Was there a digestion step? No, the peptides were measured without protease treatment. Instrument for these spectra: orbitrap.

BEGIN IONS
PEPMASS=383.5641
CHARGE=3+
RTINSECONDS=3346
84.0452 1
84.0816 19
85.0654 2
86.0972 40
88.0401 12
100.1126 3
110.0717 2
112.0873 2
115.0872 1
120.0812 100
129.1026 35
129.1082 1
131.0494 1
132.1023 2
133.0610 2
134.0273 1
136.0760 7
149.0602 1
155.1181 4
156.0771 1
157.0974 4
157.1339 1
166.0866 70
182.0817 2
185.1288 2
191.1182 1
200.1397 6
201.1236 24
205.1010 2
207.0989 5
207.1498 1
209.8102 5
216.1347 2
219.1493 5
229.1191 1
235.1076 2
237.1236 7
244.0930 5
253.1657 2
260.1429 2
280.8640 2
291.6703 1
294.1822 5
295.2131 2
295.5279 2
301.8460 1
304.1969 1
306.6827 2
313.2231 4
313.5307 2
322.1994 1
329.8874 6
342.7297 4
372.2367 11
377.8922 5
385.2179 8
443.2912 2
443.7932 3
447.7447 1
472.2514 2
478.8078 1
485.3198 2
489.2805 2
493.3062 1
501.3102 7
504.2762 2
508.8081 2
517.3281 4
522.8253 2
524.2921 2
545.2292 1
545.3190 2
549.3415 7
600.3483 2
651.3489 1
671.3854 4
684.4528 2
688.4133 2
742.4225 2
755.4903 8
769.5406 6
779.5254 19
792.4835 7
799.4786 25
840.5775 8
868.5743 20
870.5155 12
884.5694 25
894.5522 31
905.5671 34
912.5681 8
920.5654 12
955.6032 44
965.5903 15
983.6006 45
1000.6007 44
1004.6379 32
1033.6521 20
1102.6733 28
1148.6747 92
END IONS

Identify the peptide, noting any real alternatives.
DLRSKAKIAF, probability 0.99

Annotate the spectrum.
m/z 166.0866: y_1 +F
m/z 237.1236: y_2 +A
m/z 549.3415: y_5 +AKI
m/z 920.5654: y_8 +RSK
m/z 1033.6521: y_9 +L
m/z 517.3281: y_9^2+
m/z 229.1191: b_2 +DL
m/z 385.2179: b_3 +R
m/z 472.2514: b_4 +S
m/z 600.3483: b_5 +K
m/z 671.3854: b_6 +A
m/z 799.4786: b_7 +K
m/z 912.5681: b_8 +I
m/z 983.6006: b_9 +A
m/z 291.6703: b_5-18^2+
m/z 894.5522: b_8-18
m/z 965.5903: b_9-18
m/z 88.0401: a_1
m/z 201.1236: a_2
m/z 884.5694: a_8
m/z 955.6032: a_9
m/z 377.8922: precursor-17^3+
m/z 1148.6747: precursor
m/z 157.1339: int(IA-28)
m/z 185.1288: int(IA)
m/z 200.1397: int(KA)
m/z 216.1347: int(SK)
m/z 313.2231: int(AKI)
m/z 372.2367: int(RSK)
m/z 485.3198: int(LRSK)
m/z 84.0816: immonium K-17
m/z 86.0972: immonium L/I
m/z 112.0873: immonium R-17
m/z 120.0812: immonium F

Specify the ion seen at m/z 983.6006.
The ion at m/z 983.6006 is b_9, corresponding to the first 9 residues (DLRSKAKIA), charge 1+.

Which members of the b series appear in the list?
b2, b3, b4, b5, b6, b7, b8 and b9.

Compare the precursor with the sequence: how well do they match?
Since the calculated m/z is 383.5644, the error works out to -0.8 ppm.